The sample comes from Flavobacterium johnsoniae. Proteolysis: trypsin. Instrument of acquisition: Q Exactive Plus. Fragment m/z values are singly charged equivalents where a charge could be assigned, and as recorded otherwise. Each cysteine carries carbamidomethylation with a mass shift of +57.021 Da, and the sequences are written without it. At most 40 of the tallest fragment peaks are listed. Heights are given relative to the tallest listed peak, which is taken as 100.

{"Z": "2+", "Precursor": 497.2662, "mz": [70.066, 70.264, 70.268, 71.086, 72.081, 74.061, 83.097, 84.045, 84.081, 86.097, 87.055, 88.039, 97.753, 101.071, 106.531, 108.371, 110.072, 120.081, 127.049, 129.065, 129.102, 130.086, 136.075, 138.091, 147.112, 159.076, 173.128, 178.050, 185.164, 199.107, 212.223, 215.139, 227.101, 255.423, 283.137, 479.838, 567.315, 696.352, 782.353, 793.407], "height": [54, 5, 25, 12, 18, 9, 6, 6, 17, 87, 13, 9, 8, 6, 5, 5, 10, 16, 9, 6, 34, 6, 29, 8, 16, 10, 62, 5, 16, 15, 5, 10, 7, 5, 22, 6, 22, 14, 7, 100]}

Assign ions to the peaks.
147.112	y1 +K
567.315	y5
696.352	y6 +E
793.407	y7 +P
129.102	y1-H2O
130.086	y1-NH3
173.128	a2
199.107	internal-PE-CO
227.101	internal-PE
70.066	imm P
74.061	imm T
84.045	imm E-H2O
84.081	imm K-NH3
86.097	imm L/I
120.081	imm F

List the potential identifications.
SLPETFTAK 99%

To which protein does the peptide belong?
Efflux transporter periplasmic adaptor subunit (BKM63_20965, A0A1J7CE88), residues 240 to 248; number of other genes with the same peptide: 1.

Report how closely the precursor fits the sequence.
The calculated m/z equals 497.2662; accordingly, the error equals 0.0 ppm.

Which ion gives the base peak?
At m/z 793.407: y7, corresponding to the last 7 residues (PETFTAK), charge 1+.

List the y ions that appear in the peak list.
y1, y5, y6 and y7.